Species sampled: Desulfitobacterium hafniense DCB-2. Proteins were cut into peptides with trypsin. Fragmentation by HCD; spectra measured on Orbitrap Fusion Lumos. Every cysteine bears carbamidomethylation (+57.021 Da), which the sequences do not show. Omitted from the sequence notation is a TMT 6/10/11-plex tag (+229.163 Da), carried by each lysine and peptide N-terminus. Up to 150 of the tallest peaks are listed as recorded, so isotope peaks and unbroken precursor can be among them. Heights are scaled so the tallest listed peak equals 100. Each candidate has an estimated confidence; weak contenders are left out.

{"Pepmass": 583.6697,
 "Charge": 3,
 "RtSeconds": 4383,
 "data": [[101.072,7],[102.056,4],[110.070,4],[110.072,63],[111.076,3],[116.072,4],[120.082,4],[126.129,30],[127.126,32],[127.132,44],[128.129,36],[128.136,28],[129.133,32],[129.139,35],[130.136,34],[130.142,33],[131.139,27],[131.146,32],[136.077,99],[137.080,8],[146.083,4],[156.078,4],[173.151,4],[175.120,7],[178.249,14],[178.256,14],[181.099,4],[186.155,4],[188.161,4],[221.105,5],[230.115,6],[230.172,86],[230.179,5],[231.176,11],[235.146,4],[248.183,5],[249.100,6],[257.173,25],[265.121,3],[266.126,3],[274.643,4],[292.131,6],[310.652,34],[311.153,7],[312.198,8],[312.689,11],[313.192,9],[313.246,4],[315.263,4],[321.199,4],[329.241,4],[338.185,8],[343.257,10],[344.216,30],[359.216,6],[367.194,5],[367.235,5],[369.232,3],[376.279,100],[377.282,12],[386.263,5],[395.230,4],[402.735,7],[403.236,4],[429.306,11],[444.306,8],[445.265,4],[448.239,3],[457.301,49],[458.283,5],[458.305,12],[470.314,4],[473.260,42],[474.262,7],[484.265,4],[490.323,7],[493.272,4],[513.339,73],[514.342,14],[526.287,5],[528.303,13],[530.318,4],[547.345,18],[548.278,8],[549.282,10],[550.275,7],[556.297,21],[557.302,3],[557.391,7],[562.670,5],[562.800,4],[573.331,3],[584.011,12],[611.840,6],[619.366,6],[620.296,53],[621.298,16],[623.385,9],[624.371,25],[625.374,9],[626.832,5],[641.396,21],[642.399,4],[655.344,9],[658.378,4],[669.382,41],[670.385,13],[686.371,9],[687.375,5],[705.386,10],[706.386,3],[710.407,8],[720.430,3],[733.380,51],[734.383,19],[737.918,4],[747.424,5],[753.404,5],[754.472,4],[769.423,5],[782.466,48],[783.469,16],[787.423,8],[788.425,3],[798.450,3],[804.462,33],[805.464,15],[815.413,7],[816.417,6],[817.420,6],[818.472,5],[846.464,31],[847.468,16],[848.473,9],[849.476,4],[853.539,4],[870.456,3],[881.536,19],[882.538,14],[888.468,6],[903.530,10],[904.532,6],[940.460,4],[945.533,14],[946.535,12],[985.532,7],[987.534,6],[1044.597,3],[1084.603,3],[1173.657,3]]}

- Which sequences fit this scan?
  ENM[Oxidation]LLVYQHK
Conf.: firm
Alternative assignments: none found

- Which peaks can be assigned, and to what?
  376.279,y(1)
136.077,immonium Y
230.172,whole tag
513.339,y(2)
110.072,immonium H
620.296,b(3)
733.380,b(4)
782.466,b(5)-CH4SO
127.132,tag reporter
473.260,b(2)
669.382,b(4)-CH4SO
128.129,tag reporter
129.139,tag reporter
130.136,tag reporter
804.462,y(4)
130.142,tag reporter
129.133,tag reporter
131.146,tag reporter
127.126,tag reporter
846.464,b(5)
126.129,tag reporter
128.136,tag reporter
131.139,tag reporter
624.371,y(3)-NH3
257.173,y(2)^2
641.396,y(3)
556.297,b(3)-CH4SO
734.383,b(4) isotope
881.536,b(6)-CH4SO
847.468,b(5) isotope
783.469,b(5)-CH4SO isotope
621.298,b(3) isotope
805.464,y(4) isotope
945.533,b(6)
882.538,b(6)-CH4SO isotope
514.342,y(2) isotope
670.385,b(4)-CH4SO isotope
377.282,y(1) isotope
946.535,b(6) isotope
312.689,y(3)-NH3^2
231.176,whole tag isotope
903.530,y(5)
705.386,a(4)
848.473,b(5) 2nd isotope
313.192,y(3)-NH3^2 isotope
623.385,y(3)-H2O
625.374,y(3)-NH3 isotope
137.080,immonium Y isotope
402.735,y(4)^2
101.072,immonium Q
474.262,b(2) isotope
292.131,int. YQ
904.532,y(5) isotope
359.216,b(1)
818.472,a(5)
642.399,y(3) isotope
102.056,immonium E
849.476,b(5) 3rd isotope
321.199,y(3)^2
445.265,a(2)
403.236,y(4)^2 isotope
111.076,immonium H isotope
1044.597,b(7)-CH4SO
557.302,b(3)-CH4SO isotope
266.126,int. QH
706.386,a(4) isotope

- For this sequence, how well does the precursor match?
  Expected m/z 583.6638; deviation +10.1 ppm.